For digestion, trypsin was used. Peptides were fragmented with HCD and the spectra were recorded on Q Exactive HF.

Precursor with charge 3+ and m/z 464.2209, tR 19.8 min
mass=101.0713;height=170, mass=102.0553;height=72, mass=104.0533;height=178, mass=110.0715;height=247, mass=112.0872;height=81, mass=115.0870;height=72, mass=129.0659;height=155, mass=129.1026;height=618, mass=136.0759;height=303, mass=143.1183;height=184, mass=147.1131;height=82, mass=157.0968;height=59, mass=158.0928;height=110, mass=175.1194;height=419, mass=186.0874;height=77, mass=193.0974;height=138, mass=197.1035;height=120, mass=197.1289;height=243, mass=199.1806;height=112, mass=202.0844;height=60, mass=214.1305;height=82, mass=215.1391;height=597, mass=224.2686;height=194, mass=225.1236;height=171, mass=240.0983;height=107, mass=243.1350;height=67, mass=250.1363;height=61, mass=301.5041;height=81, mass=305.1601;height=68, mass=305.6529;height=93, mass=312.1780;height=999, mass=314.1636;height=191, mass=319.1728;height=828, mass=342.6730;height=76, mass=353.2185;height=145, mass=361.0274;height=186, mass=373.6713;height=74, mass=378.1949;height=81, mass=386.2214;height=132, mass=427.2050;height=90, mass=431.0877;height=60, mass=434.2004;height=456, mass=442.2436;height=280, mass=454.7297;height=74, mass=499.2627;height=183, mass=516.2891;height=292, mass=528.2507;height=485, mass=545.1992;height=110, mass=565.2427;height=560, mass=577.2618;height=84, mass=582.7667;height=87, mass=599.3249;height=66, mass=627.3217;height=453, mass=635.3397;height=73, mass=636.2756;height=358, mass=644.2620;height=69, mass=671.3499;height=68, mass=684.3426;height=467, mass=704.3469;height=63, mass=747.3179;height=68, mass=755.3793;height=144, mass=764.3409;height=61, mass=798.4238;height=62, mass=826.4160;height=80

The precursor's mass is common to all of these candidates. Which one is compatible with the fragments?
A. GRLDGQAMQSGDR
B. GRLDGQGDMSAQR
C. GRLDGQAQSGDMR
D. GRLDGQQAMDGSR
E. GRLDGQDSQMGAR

Result: D, GRLDGQQAMDGSR. A count of matched b and y ions gives 9 for A, 10 for B, 10 for C, 15 for D and 8 for E.

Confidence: 99%
Fragment ions: 101.0713 [imm(Q)], 104.0533 [imm(M)], 112.0872 [imm(R-NH3)], 158.0928 [y1-NH3], 175.1194 [y1], 197.1035 [b2-NH3], 214.1305 [b2], 250.1363 [b5++], 305.1601 [b6-H2O++], 305.6529 [b6-NH3++], 314.1636 [b6++], 319.1728 [y3], 373.6713 [y7-H2O++], 378.1949 [b7++], 434.2004 [y4], 442.2436 [b4], 499.2627 [b5], 565.2427 [y5], 599.3249 [a6], 627.3217 [b6], 636.2756 [y6], 747.3179 [y7-NH3], 755.3793 [b7], 764.3409 [y7], 798.4238 [a8], 826.4160 [b8]